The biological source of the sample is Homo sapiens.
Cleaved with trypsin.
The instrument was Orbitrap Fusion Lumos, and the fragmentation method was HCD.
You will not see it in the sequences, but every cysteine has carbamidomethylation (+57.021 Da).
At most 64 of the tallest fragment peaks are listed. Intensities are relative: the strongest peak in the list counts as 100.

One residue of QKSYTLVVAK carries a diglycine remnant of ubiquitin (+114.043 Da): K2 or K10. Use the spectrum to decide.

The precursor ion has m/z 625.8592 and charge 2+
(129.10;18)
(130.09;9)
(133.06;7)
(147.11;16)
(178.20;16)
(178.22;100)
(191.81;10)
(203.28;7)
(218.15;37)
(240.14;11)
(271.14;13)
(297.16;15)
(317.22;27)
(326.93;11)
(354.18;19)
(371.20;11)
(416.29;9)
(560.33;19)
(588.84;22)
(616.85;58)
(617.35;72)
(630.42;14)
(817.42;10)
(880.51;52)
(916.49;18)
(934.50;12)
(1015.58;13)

The position is K2, as in QK(+114.04)SYTLVVAK. y2 at 218.15, y3 at 317.22 and y8 at 880.51 can be explained by K2 but not by K10.

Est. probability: 0.99
What each peak is:
147.11: y1
218.15: y2
317.22: y3
416.29: y4
630.42: y6
880.51: y8
371.20: b2
934.50: b7
129.10: y1-H2O
130.09: y1-NH3
354.18: b2-NH3
817.42: b6-H2O
916.49: b7-H2O
616.85: p-H2O++
617.35: p-H2O++ isotope